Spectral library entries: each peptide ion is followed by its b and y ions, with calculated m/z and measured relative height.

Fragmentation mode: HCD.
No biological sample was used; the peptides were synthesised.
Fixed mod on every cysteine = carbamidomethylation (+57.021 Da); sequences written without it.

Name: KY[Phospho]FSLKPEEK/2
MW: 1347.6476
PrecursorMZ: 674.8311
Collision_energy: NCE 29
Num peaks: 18
147.113 10 y1
276.155 29 y2
372.132 21 b2
502.251 100 y4
519.200 15 b3
537.257 3 b8^2
601.778 31 b9^2
606.232 5 b4
610.784 51 y9^2
630.346 27 y5
719.316 42 b5
743.430 8 y6
830.462 12 y7
847.411 71 b6
977.530 26 y8
1073.507 25 b8
1202.549 13 b9
1220.560 28 y9

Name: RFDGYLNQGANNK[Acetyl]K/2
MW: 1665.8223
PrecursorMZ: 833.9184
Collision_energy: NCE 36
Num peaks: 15
147.113 13 y1
304.177 7 b2
317.218 64 y2
419.204 100 b3
431.261 14 y3
545.304 8 y4
639.289 28 b5
673.363 12 y6
752.373 29 b6
866.416 35 b7
994.474 9 b8
1051.496 33 b9
1122.533 21 b10
1236.576 25 b11
1350.619 48 b12

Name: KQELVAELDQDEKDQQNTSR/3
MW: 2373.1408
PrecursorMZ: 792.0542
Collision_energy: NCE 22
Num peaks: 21
257.161 8 b2
386.203 17 b3
488.744 8 y8^2
499.287 8 b4
553.265 50 y9^2
598.356 17 b5
674.808 42 y11^2
732.321 8 y12^2
733.359 17 y6
788.864 25 y13^2
821.402 33 b14^2
848.386 17 y7
853.385 17 y14^2
888.903 58 y15^2
938.438 33 y16^2
949.461 8 b16^2
994.980 25 y17^2
1026.547 17 b9
1059.501 58 y18^2
1123.530 100 y19^2
1269.632 17 b11

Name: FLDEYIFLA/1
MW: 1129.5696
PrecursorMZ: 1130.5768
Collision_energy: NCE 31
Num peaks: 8
203.139 7 y2
261.160 100 b2
350.207 3 y3
376.187 94 b3
505.229 78 b4
668.293 69 b5
781.377 18 b6
928.445 3 b7

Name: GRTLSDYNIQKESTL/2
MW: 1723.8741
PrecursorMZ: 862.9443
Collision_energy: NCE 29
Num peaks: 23
214.130 4 b2
233.150 6 y2
428.262 4 b4
449.224 2 y4
454.217 9 b8^2
510.759 9 b9^2
515.294 6 b5
577.319 36 y5
630.321 60 b6
638.836 4 b11^2
703.357 100 b12^2
705.378 15 y6
746.873 49 b13^2
793.384 17 b7
797.397 21 b14^2
818.462 4 y7
907.427 47 b8
932.505 2 y8
1020.511 64 b9
1095.568 9 y9
1148.569 98 b10
1276.664 19 b11
1405.707 4 b12

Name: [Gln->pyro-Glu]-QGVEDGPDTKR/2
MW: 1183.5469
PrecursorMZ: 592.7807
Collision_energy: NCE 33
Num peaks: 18
169.061 2 b2
175.119 29 y1
268.129 25 b3
303.214 9 y2
308.674 6 y5^2
337.185 49 y6^2
394.698 22 y7^2
397.172 11 b4
404.262 31 y3
459.220 17 y8^2
508.754 4 y9^2
512.199 7 b5
519.289 8 y4
569.220 5 b6
616.341 37 y5
673.363 100 y6
788.390 52 y7
917.432 18 y8

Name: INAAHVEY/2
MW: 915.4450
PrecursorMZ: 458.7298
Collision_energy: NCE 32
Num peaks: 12
182.081 83 y1
228.134 65 b2
299.171 11 b3
311.124 4 y2
370.208 4 b4
410.192 8 y3
507.267 31 b5
547.251 86 y4
618.288 31 y5
689.325 51 y6
735.378 11 b7
803.368 100 y7

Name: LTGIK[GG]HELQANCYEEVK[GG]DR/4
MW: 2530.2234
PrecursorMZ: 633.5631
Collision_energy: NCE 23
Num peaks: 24
175.119 13 y1
215.139 35 b2
290.146 8 y2
316.180 8 y4^2
380.701 6 y5^2
447.246 6 b7^2
532.284 53 y3
603.336 10 b10^2
631.352 39 y4
660.357 23 b11^2
699.309 9 y10^2
716.336 16 y15^3
740.372 61 b12^2
760.395 55 y5
763.339 10 y11^2
773.038 100 y17^3
806.720 57 y18^3
819.881 10 y12^2
821.904 16 b13^2
884.402 9 y13^2
886.425 22 b14^2
889.437 47 y6
950.947 22 b15^2
1052.501 9 y7

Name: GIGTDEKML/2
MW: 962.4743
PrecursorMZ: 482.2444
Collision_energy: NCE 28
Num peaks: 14
132.102 15 y1
171.113 33 b2
228.134 8 b3
263.142 4 y2
329.182 3 b4
368.681 3 y6^2
391.237 12 y3
520.280 9 y4
573.251 2 b6
635.307 15 y5
701.346 5 b7
736.355 11 y6
793.376 100 y7
832.387 12 b8

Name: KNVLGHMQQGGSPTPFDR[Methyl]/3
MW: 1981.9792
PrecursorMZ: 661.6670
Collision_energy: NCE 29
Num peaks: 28
189.135 16 y1
226.119 6 y3^2
325.193 3 b6^2
373.695 23 y6^2
390.713 3 b7^2
454.742 25 b8^2
455.298 5 b4
518.771 21 b9^2
538.262 5 y10^2
547.282 13 b10^2
548.283 39 y4
575.793 13 b11^2
619.309 39 b12^2
649.378 20 b6
718.359 5 b14^2
736.341 5 y13^2
746.383 100 y6
764.852 20 y14^2
780.419 13 b7
821.394 21 y15^2
833.415 14 y7
870.928 22 y16^2
890.437 22 y8
908.477 16 b8
927.949 49 y17^2
947.458 39 y9
1075.517 16 y10
1237.611 10 b12